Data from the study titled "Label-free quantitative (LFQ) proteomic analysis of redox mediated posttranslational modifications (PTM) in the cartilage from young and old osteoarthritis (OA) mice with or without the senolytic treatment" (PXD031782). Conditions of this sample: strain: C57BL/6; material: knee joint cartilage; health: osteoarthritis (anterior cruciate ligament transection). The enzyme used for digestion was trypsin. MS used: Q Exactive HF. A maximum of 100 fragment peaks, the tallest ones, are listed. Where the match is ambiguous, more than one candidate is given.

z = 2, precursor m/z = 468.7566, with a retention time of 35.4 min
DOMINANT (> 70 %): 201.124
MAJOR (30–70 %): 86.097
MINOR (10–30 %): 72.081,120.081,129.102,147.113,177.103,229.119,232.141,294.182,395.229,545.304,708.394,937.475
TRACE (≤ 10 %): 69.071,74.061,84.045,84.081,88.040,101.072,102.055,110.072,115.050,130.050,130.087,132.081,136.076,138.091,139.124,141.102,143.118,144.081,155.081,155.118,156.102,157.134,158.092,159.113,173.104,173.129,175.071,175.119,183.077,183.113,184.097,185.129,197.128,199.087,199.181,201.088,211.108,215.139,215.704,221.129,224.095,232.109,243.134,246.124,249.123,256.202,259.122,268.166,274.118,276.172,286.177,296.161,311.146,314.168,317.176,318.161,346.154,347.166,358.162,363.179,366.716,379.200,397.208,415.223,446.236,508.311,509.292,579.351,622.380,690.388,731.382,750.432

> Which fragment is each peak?
201.12 [a2] | 86.10 [imm(L/I)] | 395.23 [y3] | 147.11 [y1] | 294.18 [y2] | 129.10 [y1-H2O] | 120.08 [imm(F)] | 229.12 [b2] | 708.39 [y6] | 579.35 [y5] | 84.08 [imm(K-NH3)] | 130.09 [y1-NH3] | 157.13 [int. AI-CO] | 221.13 [int. TF-CO] | 508.31 [y4] | 201.09 [int. EA] | 268.17 [int. AIT-H2O] | 690.39 [y6-H2O] | 84.05 [imm(E-H2O)] | 88.04 [a1] | 102.06 [imm(E)] | 243.13 [int. LE] | 215.14 [int. IT] | 286.18 [int. AIT] | 185.13 [int. AI] | 197.13 [int. IT-H2O] | 183.08 [int. EA-H2O] | 276.17 [y2-H2O] | 249.12 [int. TF] | 74.06 [imm(T)] | 358.16 [b3] | 211.11 [b2-H2O]

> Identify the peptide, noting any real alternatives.
* DLEAITFK (prob. 99%)

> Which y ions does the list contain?
y1, y2, y3, y4, y5 and y6.

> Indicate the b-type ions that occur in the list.
b2 and b3.

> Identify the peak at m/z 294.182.
m/z: 294.182 | Ion: y2 | Description: the last 2 residues (FK), charge 1+

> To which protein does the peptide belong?
Calpain-1 catalytic subunit (Capn1, O35350), residues 259 to 266.